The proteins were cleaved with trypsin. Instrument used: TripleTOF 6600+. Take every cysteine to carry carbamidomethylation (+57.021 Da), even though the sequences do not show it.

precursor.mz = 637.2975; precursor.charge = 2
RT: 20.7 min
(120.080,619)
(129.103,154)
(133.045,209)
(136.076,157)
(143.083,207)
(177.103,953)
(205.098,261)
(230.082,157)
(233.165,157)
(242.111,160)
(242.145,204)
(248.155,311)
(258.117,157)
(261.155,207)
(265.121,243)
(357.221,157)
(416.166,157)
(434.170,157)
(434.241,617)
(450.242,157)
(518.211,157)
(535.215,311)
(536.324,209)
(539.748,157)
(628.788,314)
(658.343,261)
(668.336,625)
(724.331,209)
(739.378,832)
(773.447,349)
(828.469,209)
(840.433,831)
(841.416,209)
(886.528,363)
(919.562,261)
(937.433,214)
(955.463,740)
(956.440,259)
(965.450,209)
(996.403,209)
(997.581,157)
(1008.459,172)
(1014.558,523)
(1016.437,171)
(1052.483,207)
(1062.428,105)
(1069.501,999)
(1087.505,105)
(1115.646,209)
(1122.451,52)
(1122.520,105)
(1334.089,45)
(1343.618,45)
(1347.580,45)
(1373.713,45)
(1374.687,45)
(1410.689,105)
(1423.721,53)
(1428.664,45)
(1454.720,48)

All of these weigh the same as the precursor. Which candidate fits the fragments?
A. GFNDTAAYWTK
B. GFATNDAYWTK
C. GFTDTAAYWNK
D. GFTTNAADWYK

Choice A, GFNDTAAYWTK.

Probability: 0.99
What each peak is:
y3+	434.241
y5+	668.336
y6+	739.378
y7+	840.433
y8+	955.463
y9+	1069.501
b2+	205.098
b4+	434.170
b5+	535.215
y1-H2O+	129.103
y8-H2O+	937.433
y9-NH3+	1052.483
a2+	177.103
p-NH3++	628.788
internal AA	143.083
imm. F	120.080
imm. Y	136.076